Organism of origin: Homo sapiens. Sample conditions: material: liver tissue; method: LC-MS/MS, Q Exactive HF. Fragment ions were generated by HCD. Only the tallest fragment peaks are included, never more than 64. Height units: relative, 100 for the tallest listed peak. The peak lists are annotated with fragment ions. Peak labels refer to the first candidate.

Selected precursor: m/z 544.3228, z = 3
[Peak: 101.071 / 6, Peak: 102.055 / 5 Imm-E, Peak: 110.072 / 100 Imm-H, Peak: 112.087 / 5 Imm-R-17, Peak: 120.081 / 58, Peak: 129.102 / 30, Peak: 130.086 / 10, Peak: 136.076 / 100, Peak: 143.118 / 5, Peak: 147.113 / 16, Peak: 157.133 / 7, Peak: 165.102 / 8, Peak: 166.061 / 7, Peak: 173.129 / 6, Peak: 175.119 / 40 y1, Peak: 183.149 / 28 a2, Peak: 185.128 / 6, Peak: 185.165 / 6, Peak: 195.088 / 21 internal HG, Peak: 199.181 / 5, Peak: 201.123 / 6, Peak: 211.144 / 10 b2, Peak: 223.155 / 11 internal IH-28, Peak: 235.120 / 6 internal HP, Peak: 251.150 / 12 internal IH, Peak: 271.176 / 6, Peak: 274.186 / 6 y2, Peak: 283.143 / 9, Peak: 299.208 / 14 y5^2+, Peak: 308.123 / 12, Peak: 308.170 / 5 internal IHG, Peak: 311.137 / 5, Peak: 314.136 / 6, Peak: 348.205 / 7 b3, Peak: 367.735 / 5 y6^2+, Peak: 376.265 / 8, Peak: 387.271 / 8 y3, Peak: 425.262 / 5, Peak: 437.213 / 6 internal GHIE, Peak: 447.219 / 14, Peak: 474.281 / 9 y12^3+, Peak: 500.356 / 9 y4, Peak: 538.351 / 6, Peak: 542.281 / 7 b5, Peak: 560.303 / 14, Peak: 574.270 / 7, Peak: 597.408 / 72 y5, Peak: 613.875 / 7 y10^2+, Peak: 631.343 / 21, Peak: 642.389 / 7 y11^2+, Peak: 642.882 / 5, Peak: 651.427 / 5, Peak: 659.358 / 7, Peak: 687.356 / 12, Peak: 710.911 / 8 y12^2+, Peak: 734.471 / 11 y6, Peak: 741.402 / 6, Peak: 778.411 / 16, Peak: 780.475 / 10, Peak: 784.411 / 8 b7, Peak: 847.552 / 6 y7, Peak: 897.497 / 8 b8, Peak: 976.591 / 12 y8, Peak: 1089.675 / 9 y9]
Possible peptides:
- PIHGHIELHPLLVR (0.99)
Modified residues: none | Molecular formula: C76H123N23O17 | Calculated mass: 1629.9467 Da | Precursor mass error: -0.1 ppm | Explained intensity: 51% | Bond coverage: 12 of 13 | Species: Homo sapiens | Precursor neutral mass: 1629.947 Da | Order taken from the database: P1-I2